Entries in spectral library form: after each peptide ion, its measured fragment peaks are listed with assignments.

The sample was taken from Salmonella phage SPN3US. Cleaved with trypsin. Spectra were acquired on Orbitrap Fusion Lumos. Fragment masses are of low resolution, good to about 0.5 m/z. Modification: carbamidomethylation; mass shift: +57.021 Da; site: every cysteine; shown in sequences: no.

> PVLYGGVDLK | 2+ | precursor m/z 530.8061
<peaks>
m/z 102.0: 10
m/z 120.1: 28
m/z 129.1: 28
m/z 130.1: 16
m/z 136.1: 9 = imm Y
m/z 147.1: 26 = y1
m/z 159.1: 15
m/z 169.1: 100 = a2
m/z 175.1: 14
m/z 183.2: 12
m/z 185.1: 13
m/z 197.1: 68 = b2
m/z 199.1: 19
m/z 200.1: 9
m/z 201.2: 15
m/z 213.1: 10
m/z 216.1: 25
m/z 217.2: 17
m/z 219.1: 8
m/z 226.1: 14
m/z 240.1: 8
m/z 241.1: 10
m/z 244.1: 18
m/z 245.2: 10
m/z 246.2: 11
m/z 247.0: 10
m/z 258.1: 8
m/z 260.2: 26 = y2
m/z 310.2: 22 = b3
m/z 312.1: 8
m/z 329.2: 14
m/z 333.2: 15
m/z 334.2: 9
m/z 357.3: 9
m/z 359.2: 13
m/z 360.2: 11
m/z 375.2: 15 = y3
m/z 409.2: 27
m/z 458.3: 17
m/z 459.2: 9
m/z 474.2: 9 = y4
m/z 486.2: 9
m/z 492.2: 9
m/z 513.1: 9
m/z 521.8: 37 = precursor-H2O++
m/z 573.3: 22
m/z 588.3: 36 = y6
m/z 589.2: 14 = y6 13C
m/z 597.3: 10
m/z 605.3: 15
m/z 614.3: 8
m/z 632.2: 10
m/z 689.4: 11
m/z 690.4: 20
m/z 701.3: 15
m/z 709.5: 9
m/z 720.3: 23
m/z 751.3: 42 = y7
m/z 802.4: 9
m/z 803.4: 9
m/z 817.3: 57
m/z 818.4: 8
m/z 864.4: 69 = y8
m/z 963.4: 24 = y9
</peaks>
Certainty: almost certain

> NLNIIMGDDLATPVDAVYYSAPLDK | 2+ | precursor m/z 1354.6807
<peaks>
m/z 170.1: 7
m/z 175.1: 7
m/z 183.1: 10
m/z 188.1: 17
m/z 200.1: 23 = a2
m/z 211.2: 12 = b2-NH3
m/z 227.2: 7
m/z 228.1: 100 = b2
m/z 229.2: 13
m/z 262.1: 11 = y2
m/z 312.2: 7
m/z 314.1: 9 = a3
m/z 324.3: 8 = b3-H2O
m/z 325.2: 10 = b3-NH3
m/z 326.1: 16
m/z 341.2: 25
m/z 342.1: 83 = b3
m/z 343.2: 16
m/z 369.2: 10
m/z 383.1: 17
m/z 410.2: 16
m/z 419.1: 8
m/z 427.2: 20 = a4
m/z 438.2: 19 = b4-NH3
m/z 454.3: 18 = y4-H2O
m/z 455.2: 94 = b4
m/z 456.2: 21 = b4 13C
m/z 472.2: 77 = y4
m/z 473.2: 21 = y4 13C
m/z 482.2: 14
m/z 483.0: 6
m/z 484.1: 9
m/z 523.2: 13
m/z 524.1: 7
m/z 532.2: 8
m/z 541.2: 6
m/z 543.3: 22 = y5
m/z 544.2: 7 = y5 13C
m/z 551.2: 16 = b5-NH3
m/z 552.2: 9
m/z 555.3: 7
m/z 568.3: 27 = b5
m/z 569.2: 15
m/z 583.3: 7
m/z 585.3: 8
m/z 586.2: 9
m/z 589.3: 7
m/z 610.3: 7
m/z 630.3: 22 = y6
m/z 631.4: 11 = y6 13C
m/z 645.2: 11
m/z 654.3: 9
m/z 682.3: 10 = b6-NH3
m/z 699.3: 12 = b6
m/z 793.3: 19 = y7
m/z 794.3: 9 = y7 13C
m/z 808.3: 6
m/z 956.4: 27 = y8
m/z 957.3: 15 = y8 13C
m/z 1055.4: 9 = y9
m/z 1126.5: 6 = y10
m/z 1127.5: 9 = y21++
m/z 1437.5: 10
m/z 1438.6: 10
</peaks>
Certainty: almost certain

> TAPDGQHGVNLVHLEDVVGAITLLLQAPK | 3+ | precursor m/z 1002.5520
<peaks>
m/z 110.0: 62 = imm H
m/z 120.1: 24
m/z 129.2: 29
m/z 136.0: 32
m/z 145.1: 23
m/z 183.2: 35
m/z 200.1: 84
m/z 201.1: 30
m/z 230.2: 24
m/z 234.1: 53
m/z 243.1: 27
m/z 244.1: 83 = y2
m/z 251.1: 28
m/z 262.1: 30
m/z 298.1: 23 = y3-NH3
m/z 314.1: 50
m/z 315.2: 54 = y3
m/z 328.2: 29
m/z 344.1: 28
m/z 345.1: 27
m/z 362.1: 32
m/z 391.1: 43
m/z 398.1: 32
m/z 426.2: 23 = y4-NH3
m/z 433.2: 22
m/z 443.2: 33 = y4
m/z 473.1: 23
m/z 475.2: 24
m/z 490.1: 25
m/z 556.2: 33 = y5
m/z 569.2: 23
m/z 573.2: 24
m/z 577.6: 33
m/z 590.2: 23
m/z 634.5: 25
m/z 638.4: 24
m/z 663.6: 32
m/z 664.2: 33 = b13++
m/z 669.3: 25 = y6
m/z 707.3: 24 = b7
m/z 733.4: 23
m/z 756.6: 88
m/z 784.6: 33
m/z 791.8: 27
m/z 805.5: 27
m/z 806.3: 32
m/z 842.5: 100 = b16++
m/z 883.5: 41 = y8
m/z 892.1: 64 = b17++
m/z 909.2: 22 = y17++
m/z 941.6: 44 = b18++
m/z 945.5: 35 = y27+++
m/z 970.5: 30 = b19++
m/z 996.6: 28 = y9
m/z 1005.9: 26
m/z 1010.5: 25
m/z 1017.4: 39
m/z 1074.1: 29
m/z 1109.7: 49
m/z 1124.6: 64 = y11
m/z 1125.6: 40 = y11 13C
m/z 1159.3: 42
m/z 1189.6: 25 = b12
m/z 1223.6: 33 = y12
</peaks>
Certainty: almost certain

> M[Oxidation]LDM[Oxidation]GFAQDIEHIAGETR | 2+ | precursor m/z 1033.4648
<peaks>
m/z 110.0: 22 = imm H
m/z 120.2: 19
m/z 129.2: 15
m/z 130.2: 15
m/z 136.1: 14
m/z 175.1: 30 = y1
m/z 197.1: 13
m/z 199.1: 26
m/z 201.1: 18
m/z 226.3: 22
m/z 227.2: 14
m/z 233.1: 22 = a2
m/z 244.1: 17
m/z 245.2: 27
m/z 260.2: 15
m/z 261.1: 18 = b2
m/z 268.2: 16
m/z 276.2: 30 = y2
m/z 279.2: 16
m/z 311.0: 14
m/z 312.3: 31
m/z 325.2: 15
m/z 329.1: 16
m/z 346.3: 15
m/z 355.1: 16
m/z 373.2: 16
m/z 376.2: 100 = b3
m/z 384.2: 14
m/z 396.2: 14
m/z 412.3: 17
m/z 428.3: 18
m/z 440.2: 71
m/z 458.2: 17
m/z 459.2: 13
m/z 462.3: 35 = y4
m/z 477.2: 63
m/z 511.2: 17
m/z 512.1: 15
m/z 516.3: 18 = y5-NH3
m/z 529.2: 20
m/z 533.2: 65 = y5
m/z 539.3: 16
m/z 541.3: 32
m/z 557.2: 21
m/z 559.2: 21
m/z 595.3: 15
m/z 622.3: 15
m/z 630.1: 21
m/z 640.3: 68
m/z 646.3: 23 = y6
m/z 658.3: 44
m/z 670.5: 14 = y12++
m/z 706.4: 13
m/z 783.4: 32 = y7
m/z 846.0: 17 = y15++
m/z 912.4: 30 = y8
m/z 934.8: 23
m/z 969.2: 30
m/z 1001.3: 28
m/z 1015.4: 16
m/z 1024.5: 19 = precursor-H2O++
m/z 1025.6: 33 = y9
m/z 1140.5: 25 = y10
m/z 1339.5: 16 = y12
</peaks>
Certainty: almost certain